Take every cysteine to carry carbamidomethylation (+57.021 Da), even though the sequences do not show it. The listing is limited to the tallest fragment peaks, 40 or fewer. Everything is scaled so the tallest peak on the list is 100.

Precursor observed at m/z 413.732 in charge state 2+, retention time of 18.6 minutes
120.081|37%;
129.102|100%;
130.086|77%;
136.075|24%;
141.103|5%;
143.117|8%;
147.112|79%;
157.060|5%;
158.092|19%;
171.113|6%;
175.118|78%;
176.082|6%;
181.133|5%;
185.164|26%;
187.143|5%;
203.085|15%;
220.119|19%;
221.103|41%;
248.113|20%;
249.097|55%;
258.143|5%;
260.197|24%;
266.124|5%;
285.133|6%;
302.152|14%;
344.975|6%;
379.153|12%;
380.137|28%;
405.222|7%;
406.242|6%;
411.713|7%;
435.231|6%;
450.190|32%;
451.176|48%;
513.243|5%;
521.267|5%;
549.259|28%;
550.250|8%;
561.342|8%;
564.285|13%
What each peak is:
- 147.112: y1 +K
- 260.197: y2 +L
- 561.342: y5 +MAV
- 266.124: b2 +QH
- 129.102: y1-H2O
- 130.086: y1-NH3
- 248.113: b2-H2O
- 249.097: b2-NH3
- 379.153: b3-H2O
- 380.137: b3-NH3
- 450.190: b4-H2O
- 451.176: b4-NH3
- 549.259: b5-H2O
- 550.250: b5-NH3
- 405.222: p-NH3++
- 143.117: int AV-CO
- 171.113: int AV
- 203.085: int MA
- 302.152: int MAV
Candidate peptides:
#1 QHMAVLK | 0.90
Elemental formula: C36H63N11O9S; Calculated monoisotopic mass: 825.4531 Da; Matched intensity: 63%; Source protein: N-chimaerin (Chn1, Q91V57); Taxon: Mus musculus; Neutral mass: 825.449 Da; Residues the ladder does not order: Q1-H2, M3-V5

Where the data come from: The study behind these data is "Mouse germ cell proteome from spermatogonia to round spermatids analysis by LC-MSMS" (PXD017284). The material is from Mus musculus. Experimental condition: material: male germ cells; fraction: fraction 3. The protein sample was treated with trypsin for digestion. Acquisition: HCD on Q Exactive HF.